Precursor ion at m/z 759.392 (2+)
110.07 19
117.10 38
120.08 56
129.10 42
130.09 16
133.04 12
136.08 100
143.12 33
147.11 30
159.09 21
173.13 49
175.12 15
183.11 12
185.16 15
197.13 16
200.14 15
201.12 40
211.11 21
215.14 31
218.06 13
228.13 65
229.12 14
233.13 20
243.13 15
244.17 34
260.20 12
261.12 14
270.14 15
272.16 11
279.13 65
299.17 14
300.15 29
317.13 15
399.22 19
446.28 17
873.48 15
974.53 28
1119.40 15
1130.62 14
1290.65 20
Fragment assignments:
- 129.10: y1-H2O
- 130.09: y1-NH3
- 133.04: immonium C(cam)
- 147.11: y1
- 159.09: immonium W
- 200.14: a2
- 211.11: b2-NH3
- 228.13: b2
- 260.20: y2
- 317.13: internal-C[+57.0215]GV
- 446.28: y3
- 873.48: y7
- 974.53: y8
- 1130.62: y10
- 1290.65: y11
Candidates: {"VQC[+57.0215]GVTGEQLWLK": 0.99}
Elemental formula: C67H108N18O20S; Monoisotopic mass: 1516.7708 Da; Explained intensity: 33%; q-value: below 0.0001; Precursor neutral mass: 1516.769 Da; Order not fixed by the main ion series: V1-Q2, G4-V5, G7-L10

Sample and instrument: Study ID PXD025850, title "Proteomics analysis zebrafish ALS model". The sample was sourced from Danio rerio. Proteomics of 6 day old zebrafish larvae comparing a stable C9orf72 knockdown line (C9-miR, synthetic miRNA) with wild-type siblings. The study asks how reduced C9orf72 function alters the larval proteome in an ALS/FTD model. Experimental condition: material: whole larvae; time: 6 days post fertilization. The enzyme used for digestion was trypsin. Instrument of acquisition: Q Exactive.